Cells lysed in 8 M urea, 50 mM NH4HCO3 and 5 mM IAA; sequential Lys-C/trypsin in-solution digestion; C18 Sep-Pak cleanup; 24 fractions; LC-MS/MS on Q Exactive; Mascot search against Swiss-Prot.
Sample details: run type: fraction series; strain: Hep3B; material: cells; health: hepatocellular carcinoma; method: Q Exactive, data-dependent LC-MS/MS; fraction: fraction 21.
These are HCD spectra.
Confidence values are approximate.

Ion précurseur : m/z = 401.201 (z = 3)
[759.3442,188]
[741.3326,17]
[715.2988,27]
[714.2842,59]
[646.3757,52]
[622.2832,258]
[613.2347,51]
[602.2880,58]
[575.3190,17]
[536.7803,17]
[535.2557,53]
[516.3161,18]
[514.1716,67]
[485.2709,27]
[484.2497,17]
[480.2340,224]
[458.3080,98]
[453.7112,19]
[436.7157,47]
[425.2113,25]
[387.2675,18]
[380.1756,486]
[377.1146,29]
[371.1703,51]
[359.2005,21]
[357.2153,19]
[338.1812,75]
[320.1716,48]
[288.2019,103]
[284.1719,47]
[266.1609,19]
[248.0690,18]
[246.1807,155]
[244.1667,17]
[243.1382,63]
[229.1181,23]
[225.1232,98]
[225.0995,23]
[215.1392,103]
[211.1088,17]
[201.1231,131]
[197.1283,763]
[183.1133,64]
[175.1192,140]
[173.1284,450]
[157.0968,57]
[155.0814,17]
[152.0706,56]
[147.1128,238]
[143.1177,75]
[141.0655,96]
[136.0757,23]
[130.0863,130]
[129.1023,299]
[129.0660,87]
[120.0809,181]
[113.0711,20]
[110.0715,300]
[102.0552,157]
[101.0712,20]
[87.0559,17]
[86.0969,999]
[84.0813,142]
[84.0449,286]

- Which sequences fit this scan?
    ELSIHSC(+57.02)EVK (prob. 99%)

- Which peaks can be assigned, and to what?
  147.1128 y1 +K
246.1807 y2 +V
535.2557 y4 +C(+57.02)E
622.2832 y5 +S
759.3442 y6 +H
380.1756 y6++
436.7157 y7++ +I
480.2340 y8++ +S
536.7803 y9++ +L
243.1382 b2 +EL
129.1023 y1-H2O
130.0863 y1-NH3
357.2153 y3-H2O
741.3326 y6-H2O
371.1703 y6-H2O++
225.1232 b2-H2O
102.0552 a1
215.1392 a2
173.1284 internal LS-CO
183.1133 internal LS-H2O
201.1231 internal LS
211.1088 internal EV-H2O
225.0995 internal HS
229.1181 internal EV
248.0690 internal SC(+57.02)
320.1716 internal SIH-H2O
338.1812 internal SIH
377.1146 internal SC(+57.02)E
425.2113 internal SIHS
514.1716 internal HSC(+57.02)E
84.0449 immonium E-H2O
84.0813 immonium K-NH3
86.0969 immonium L/I
110.0715 immonium H

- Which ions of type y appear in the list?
  y1, y2, y4, y5, y6, y7, y8 and y9.

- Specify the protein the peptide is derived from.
  WD repeat-containing protein 11 (WDR11, Q9BZH6), residues 510 to 519.